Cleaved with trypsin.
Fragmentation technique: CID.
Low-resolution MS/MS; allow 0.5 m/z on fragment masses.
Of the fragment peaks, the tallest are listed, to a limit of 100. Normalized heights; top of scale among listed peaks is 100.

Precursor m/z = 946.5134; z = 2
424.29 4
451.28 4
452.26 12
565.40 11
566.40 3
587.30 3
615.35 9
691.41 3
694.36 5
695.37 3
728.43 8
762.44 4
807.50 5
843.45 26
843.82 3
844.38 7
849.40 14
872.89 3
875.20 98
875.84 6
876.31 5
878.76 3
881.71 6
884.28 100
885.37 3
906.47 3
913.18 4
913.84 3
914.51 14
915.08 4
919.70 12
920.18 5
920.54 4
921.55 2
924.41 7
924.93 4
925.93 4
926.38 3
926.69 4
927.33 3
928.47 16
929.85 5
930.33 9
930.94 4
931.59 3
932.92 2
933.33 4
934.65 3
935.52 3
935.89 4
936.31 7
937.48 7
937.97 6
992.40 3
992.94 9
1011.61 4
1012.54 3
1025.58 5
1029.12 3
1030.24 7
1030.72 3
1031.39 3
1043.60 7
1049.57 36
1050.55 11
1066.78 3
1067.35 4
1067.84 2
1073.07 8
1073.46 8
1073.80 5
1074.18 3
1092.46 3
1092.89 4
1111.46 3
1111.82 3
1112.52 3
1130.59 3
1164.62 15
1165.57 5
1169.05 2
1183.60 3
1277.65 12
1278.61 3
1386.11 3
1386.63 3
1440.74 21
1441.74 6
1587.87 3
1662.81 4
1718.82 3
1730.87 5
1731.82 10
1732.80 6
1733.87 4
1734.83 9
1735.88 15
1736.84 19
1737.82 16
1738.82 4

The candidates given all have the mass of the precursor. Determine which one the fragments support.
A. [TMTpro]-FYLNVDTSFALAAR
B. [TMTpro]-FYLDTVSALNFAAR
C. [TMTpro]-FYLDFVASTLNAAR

B - [TMTpro]-FYLDTVSALNFAAR. The matched b and y ions number 7 for A, 13 for B and 9 for C.

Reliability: 0.99
Assignments:
mz,ion
424.29,a1
452.26,b1
587.30,a2
615.35,b2
691.41,y6
728.43,b3
762.44,y7
843.45,b4
849.40,y8
931.59,y9-17
1025.58,b6-18
1043.60,b6
1049.57,y10
1050.55,y10 13C
1112.52,b7-18
1130.59,b7
1164.62,y11
1165.57,y11 13C
1183.60,b8-18
1277.65,y12
1278.61,y12 13C
1440.74,y13
1441.74,y13 13C